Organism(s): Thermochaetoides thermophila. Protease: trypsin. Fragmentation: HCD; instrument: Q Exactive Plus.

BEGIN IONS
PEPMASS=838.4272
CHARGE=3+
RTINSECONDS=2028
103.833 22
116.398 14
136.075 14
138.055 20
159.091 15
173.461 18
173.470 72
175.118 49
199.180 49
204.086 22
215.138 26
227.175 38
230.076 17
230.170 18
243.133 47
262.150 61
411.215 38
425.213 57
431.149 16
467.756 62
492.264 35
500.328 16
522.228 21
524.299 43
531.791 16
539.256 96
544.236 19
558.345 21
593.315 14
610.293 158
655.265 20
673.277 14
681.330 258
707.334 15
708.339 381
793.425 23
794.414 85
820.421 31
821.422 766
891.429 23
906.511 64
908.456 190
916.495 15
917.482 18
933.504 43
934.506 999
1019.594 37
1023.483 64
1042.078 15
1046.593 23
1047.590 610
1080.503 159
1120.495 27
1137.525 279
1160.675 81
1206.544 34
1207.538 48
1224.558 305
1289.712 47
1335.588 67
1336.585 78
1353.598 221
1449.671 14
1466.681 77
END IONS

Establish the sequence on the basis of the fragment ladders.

The precursor has m/z 838.4272 and charge 3+, which gives a neutral mass of 2512.260 Da.

From a start of water plus a proton (19.018), the y ions read from the C-terminal end:
y1 175.118: +156.100 = R
y2 262.150: +87.032 = S
y3 425.213: +163.063 = Y
y4 539.256: +114.043 = N
y5 610.293: +71.037 = A
y6 681.330: +71.037 = A
y7 794.414: +113.084 = L/I
y8 908.456: +114.042 = N
y9 1023.483: +115.027 = D
y10 1080.503: +57.020 = G
y11 1137.525: +57.022 = G
y12 1224.558: +87.033 = S
y13 1353.598: +129.040 = E
y14 1466.681: +113.083 = L/I
Beyond the last y ion, up to the whole peptide (MH+): 1046.59 = a gap that this step does not resolve

For the b series, read from the N-terminus and start from a proton (1.007):
b2 492.264: +491.257 = a gap consistent with D + F, or M + M, after taking off the terminal +229.16
b3 593.315: +101.051 = T
b4 708.339: +115.024 = D
b5 821.422: +113.083 = L/I
b6 934.506: +113.084 = L/I
b7 1047.590: +113.084 = L/I
b8 1160.675: +113.085 = L/I
b9 1289.712: +129.037 = E

These steps get as far as (491.257 Da)TDLLLLESGGDNLAANYSR, leaving the gaps open. Mass does not tell L from I, so L stands for either.

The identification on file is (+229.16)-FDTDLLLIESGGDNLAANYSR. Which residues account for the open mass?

(+229.16)-FD accounts for the 491.257 gap (calc. 491.258).
Total: 2512.265 Da calculated, 2512.260 Da from the precursor.

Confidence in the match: secure
Peaks accounted for:
175.12,y1
262.15,y2
425.21,y3
539.26,y4
610.29,y5
681.33,y6
794.41,y7
908.46,y8
1023.48,y9
1080.50,y10
1137.53,y11
1224.56,y12
1353.60,y13
1466.68,y14
492.26,b2
593.32,b3
708.34,b4
821.42,b5
934.51,b6
1047.59,b7
1160.68,b8
1289.71,b9
522.23,y4-NH3
891.43,y8-NH3
1120.50,y11-NH3
1206.54,y12-H2O
1207.54,y12-NH3
1335.59,y13-H2O
1336.59,y13-NH3
916.50,b6-H2O
793.43,a5
906.51,a6
1019.59,a7
199.18,int. LL-CO
215.14,int. IE-CO
227.18,int. LL
230.08,int. DN
243.13,int. IE
136.08,imm(Y)
230.17,tag ion